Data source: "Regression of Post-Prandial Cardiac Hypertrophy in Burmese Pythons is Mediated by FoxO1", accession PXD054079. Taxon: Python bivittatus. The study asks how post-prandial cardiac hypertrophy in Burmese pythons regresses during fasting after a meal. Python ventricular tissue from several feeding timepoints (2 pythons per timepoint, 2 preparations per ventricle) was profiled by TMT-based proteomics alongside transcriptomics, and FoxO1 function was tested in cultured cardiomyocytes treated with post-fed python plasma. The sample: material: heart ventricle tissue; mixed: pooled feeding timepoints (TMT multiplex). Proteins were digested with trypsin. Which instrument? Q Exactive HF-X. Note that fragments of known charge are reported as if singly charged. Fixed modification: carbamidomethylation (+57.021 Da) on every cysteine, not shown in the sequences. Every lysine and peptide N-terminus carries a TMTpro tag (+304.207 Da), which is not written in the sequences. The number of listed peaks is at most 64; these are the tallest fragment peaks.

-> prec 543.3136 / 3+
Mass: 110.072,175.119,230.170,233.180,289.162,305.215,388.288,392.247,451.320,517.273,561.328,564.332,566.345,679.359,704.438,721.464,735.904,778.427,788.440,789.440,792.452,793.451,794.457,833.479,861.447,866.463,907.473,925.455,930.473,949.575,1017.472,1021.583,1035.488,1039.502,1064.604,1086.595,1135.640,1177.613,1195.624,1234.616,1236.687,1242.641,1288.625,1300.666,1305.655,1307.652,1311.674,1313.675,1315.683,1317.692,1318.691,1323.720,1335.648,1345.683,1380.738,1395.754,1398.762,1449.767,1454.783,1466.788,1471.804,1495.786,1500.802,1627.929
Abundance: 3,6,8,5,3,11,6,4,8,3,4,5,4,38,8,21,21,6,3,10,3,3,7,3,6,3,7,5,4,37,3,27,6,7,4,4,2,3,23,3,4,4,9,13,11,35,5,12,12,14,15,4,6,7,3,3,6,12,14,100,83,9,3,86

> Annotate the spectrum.
305.215 is intact tag, 392.247 is b1, 451.320 is y1, 564.332 is b3, 679.359 is b4, 704.438 is y4-17, 721.464 is y4, 778.427 is b5, 833.479 is y5-17, 907.473 is b6, 949.575 is y6, 1064.604 is y7, 1135.640 is y8, 1177.613 is b9, 1236.687 is y9, 1627.929 is prec

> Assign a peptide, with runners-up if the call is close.
1. STADVEGGRK | very strong, 99%

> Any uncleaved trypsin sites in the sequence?
1 found, after R9.